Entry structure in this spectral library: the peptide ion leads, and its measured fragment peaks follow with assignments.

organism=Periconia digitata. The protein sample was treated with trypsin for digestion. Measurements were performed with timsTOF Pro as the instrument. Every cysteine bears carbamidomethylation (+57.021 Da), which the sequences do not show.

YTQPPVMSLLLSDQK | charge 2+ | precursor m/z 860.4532
[247.103] 2 <b2-H2O>; [306.142] 3; [372.222] 4; [375.162] 7 <b3-H2O>; [393.173] 3 <b3>;
[400.216] 5; [405.210] 3; [427.289] 2 <internal SLLL>; [460.262] 3; [461.254] 1;
[477.224] 4 <y4>; [497.218] 2; [536.537] 4; [577.245] 2; [590.311] 3 <y5>;
[618.303] 3; [620.722] 2; [622.280] 2; [663.939] 1; [665.369] 2;
[669.659] 1; [671.685] 1; [686.355] 5 <b6>; [707.406] 2; [716.376] 4;
[717.390] 2; [719.622] 7; [720.207] 4; [757.404] 4; [760.899] 1;
[772.379] 2; [789.387] 3; [799.365] 2 <b7-H2O>; [814.369] 3; [816.464] 4 <y7>;
[817.411] 5; [838.908] 4; [851.447] 2 <precursor-H2O^2>; [851.931] 4 <precursor-NH3^2>; [862.444] 5;
[862.712] 1; [898.535] 3; [903.521] 9 <y8>; [906.441] 1; [916.489] 4;
[944.533] 3; [1017.494] 2 <b9>; [1045.519] 1; [1053.559] 2; [1065.602] 2;
[1084.560] 3; [1112.592] 2 <b10-H2O>; [1207.674] 2; [1230.671] 16 <y11>; [1327.723] 100 <y12>;
[1343.714] 2; [1438.788] 15 <y13-NH3>; [1455.770] 10 <y13>; [1519.787] 7; [1657.826] 9;
[1703.893] 10; [1719.888] 55 <precursor>
ID confidence: high